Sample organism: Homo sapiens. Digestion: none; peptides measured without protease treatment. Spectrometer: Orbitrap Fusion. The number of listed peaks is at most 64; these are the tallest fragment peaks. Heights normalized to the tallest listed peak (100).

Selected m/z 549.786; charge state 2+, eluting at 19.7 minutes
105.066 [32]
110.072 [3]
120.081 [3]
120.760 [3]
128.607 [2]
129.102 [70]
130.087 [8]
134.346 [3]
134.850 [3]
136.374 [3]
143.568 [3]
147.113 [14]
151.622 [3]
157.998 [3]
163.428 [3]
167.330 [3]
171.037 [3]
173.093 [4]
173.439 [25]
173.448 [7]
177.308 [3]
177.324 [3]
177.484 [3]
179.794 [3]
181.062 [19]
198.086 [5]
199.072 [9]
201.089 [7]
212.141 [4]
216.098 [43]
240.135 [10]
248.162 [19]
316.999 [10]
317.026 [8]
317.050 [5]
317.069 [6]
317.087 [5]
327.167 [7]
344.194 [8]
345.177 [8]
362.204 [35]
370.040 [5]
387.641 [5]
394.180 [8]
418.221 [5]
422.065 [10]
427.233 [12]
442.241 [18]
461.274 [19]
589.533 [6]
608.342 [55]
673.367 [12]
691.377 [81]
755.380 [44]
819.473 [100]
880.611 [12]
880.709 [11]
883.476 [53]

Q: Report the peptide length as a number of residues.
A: The peptide has 9 residues.

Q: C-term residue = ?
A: Lysine [K].

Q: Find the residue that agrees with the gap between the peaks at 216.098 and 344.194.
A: Peak-to-peak difference 128.096; matches lysine (K), residue mass 128.095.

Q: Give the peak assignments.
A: y1 147.113, y2 248.162, y3 362.204, y4 461.274, y5 608.342, y6 755.380, y7 883.476, y7^2 442.241, b2 216.098, b3 344.194, y1-18 129.102, y1-17 130.087, y3-17 345.177, y6-64 691.377, y7-64 819.473, b2-18 198.086, b2-17 199.072, b3-17 327.167, b4-64 427.233, b6-64 673.367, internal-M(+15.99)FV 394.180, F immonium 120.081

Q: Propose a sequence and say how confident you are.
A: SQKM(+15.99)FVNTK [99%]